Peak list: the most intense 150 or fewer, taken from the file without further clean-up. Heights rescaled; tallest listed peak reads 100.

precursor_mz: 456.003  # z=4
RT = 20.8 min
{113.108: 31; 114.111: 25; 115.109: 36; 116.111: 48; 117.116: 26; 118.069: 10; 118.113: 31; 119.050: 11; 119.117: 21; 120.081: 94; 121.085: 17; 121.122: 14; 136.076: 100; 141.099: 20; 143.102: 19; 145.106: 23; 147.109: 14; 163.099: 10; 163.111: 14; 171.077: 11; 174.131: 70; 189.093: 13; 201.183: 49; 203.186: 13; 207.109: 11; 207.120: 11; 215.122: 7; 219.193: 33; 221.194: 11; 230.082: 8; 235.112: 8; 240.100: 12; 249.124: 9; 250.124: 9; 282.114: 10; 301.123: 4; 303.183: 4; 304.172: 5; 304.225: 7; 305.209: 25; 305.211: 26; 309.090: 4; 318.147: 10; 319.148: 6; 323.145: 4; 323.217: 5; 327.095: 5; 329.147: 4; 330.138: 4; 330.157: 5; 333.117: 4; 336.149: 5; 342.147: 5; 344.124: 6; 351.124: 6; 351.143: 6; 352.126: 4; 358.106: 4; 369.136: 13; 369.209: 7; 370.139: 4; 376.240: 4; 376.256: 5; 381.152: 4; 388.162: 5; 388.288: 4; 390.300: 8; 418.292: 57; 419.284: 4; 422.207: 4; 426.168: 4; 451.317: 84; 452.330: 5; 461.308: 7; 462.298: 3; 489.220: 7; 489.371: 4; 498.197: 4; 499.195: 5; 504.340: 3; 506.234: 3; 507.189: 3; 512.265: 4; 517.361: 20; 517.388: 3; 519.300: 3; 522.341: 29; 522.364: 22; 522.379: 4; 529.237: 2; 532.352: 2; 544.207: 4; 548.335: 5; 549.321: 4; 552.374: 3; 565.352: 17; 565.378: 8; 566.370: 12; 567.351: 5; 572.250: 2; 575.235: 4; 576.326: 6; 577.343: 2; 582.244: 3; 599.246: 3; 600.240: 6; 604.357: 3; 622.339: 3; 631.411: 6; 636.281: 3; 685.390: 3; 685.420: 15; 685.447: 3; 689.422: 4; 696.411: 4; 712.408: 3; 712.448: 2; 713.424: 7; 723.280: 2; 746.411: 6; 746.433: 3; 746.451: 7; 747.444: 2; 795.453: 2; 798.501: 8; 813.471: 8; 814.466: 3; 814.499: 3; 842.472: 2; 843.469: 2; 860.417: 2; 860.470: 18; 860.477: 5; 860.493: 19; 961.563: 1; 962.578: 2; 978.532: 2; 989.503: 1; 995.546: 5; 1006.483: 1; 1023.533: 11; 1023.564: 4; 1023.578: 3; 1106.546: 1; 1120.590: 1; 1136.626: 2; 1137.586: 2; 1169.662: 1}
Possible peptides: {"[iTRAQ8plex]-IVNDNYLYAK[iTRAQ8plex]": "firm"}
Elemental formula: C70[13C]14H133N19[15N]2O23
Matched intensity: 38%
Backbone bonds with an ion: 9 of 9
Observed mass: 1819.983 Da
Stretches of unproven order: none
Assignments: Y immonium = 136.076, y1 = 451.317, b1 = 418.292, tag reporter = 116.111, tag reporter = 115.109, tag reporter = 113.108, tag reporter = 118.113, tag reporter = 117.116, whole tag = 305.211, tag reporter = 114.111, y2 = 522.364, tag reporter = 119.117, b2 = 517.361, y3 = 685.420, tag reporter = 121.122, b6 = 1023.533, a1 = 390.300, y4 = 798.501, b3 = 631.411, a6 = 995.546, b5 = 860.477, a2 = 489.371, int VND = 329.147, b4 = 746.433, b7 = 1136.626, b5-18 = 842.472, y5 = 961.563

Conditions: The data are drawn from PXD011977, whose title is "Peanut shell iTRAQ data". The origin of the sample is Arachis hypogaea. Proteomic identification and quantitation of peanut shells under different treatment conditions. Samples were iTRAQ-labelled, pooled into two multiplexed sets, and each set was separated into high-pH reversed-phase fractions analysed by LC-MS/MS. Sample details: run type: fraction series; material: shell; extract: high-pH reversed-phase peptide fraction; itraq channels: mixed treatment conditions. The sample was digested using trypsin. Instrument of acquisition: TripleTOF 5600.